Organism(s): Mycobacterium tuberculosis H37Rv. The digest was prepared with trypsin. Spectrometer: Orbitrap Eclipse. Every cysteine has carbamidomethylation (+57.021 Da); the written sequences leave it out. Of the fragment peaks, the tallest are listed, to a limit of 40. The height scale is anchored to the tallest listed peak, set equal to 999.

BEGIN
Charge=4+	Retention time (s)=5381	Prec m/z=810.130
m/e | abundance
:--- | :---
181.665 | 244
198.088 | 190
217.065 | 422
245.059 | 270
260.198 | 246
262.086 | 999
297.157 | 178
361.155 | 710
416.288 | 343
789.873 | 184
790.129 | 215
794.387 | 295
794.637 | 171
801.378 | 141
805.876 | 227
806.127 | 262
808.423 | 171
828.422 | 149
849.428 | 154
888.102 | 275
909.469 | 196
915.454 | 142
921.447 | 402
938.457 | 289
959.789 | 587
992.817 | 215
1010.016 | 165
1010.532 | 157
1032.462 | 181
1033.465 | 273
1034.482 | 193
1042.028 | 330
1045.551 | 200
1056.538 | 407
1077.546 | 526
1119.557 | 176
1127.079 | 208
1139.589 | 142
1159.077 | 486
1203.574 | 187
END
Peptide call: M(ox)NVDTDTQYAFTRPIAGHM(ox)FTNYDGVLK - 0.90
Mods: oxidation on M1 and oxidation on M19 | Elemental formula: C142H213N37O46S2 | Monoisotopic mass: 3236.4907 Da | Bonds covered: 13 of 27 | Protein match: Fructose-bisphosphate aldolase (fba, P9WQA3) | Protein positions: 273-300 | Taxon: Mycobacterium tuberculosis
Annotation: 198.088: b2-CH4SO, 245.059: b2-NH3, 260.198: y2, 262.086: b2, 297.157: b3-CH4SO, 361.155: b3, 416.288: y4, 805.876: p-NH3⁴⁺, 806.127: p-NH3⁴⁺ iso1, 808.423: y7, 849.428: y22³⁺, 909.469: y8, 921.447: y24³⁺, 959.789: y25³⁺, 992.817: y26³⁺, 1042.028: y18²⁺, 1045.551: y19-CH4SO²⁺, 1056.538: y9, 1077.546: y19²⁺, 1127.079: y20-CH4SO²⁺, 1159.077: y20²⁺, 1203.574: y10